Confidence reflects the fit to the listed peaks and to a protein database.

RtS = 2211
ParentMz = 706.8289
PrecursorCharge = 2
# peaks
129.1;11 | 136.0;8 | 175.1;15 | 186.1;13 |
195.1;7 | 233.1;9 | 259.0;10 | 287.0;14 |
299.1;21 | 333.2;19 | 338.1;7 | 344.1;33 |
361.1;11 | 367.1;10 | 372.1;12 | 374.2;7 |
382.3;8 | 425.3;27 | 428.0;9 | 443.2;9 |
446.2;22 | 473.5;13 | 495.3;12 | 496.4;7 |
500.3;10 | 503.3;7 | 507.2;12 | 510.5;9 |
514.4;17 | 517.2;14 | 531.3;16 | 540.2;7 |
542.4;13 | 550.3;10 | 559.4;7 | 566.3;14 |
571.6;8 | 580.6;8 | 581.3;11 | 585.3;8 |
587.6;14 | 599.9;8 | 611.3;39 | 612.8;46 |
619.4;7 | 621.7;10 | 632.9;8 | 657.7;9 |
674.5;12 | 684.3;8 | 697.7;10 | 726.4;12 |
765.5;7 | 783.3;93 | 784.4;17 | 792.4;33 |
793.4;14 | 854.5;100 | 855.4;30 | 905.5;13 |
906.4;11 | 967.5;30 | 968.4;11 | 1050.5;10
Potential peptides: {"LGQM[+15.9949]LAGDADSYR": "99%"}
Calculated mass: 1411.6402 Da; Bonds covered: 10 of 12; Order not fixed by the main ion series: L1-Q3
Peak identities: imm(Y) = 136.0 | y1 = 175.1 | b3 = 299.1 | y2 = 338.1 | y3 = 425.3 | b4 = 446.2 | a5 = 531.3 | y4 = 540.2 | b5 = 559.4 | y5 = 611.3 | y11-H2O++ = 612.8 | y6 = 726.4 | y7-H2O = 765.5 | y7 = 783.3 | y8 = 854.5 | y9 = 967.5 | y9 isotope = 968.4

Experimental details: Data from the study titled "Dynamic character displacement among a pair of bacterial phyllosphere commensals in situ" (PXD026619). Species listed for the study: Rhizobium sp. Leaf68 and Sphingomonas sp. Leaf257. The enzyme used for digestion was trypsin. Acquisition details: instrument Orbitrap Fusion, fragmentation HCD. Fragment tolerance: 0.5 m/z.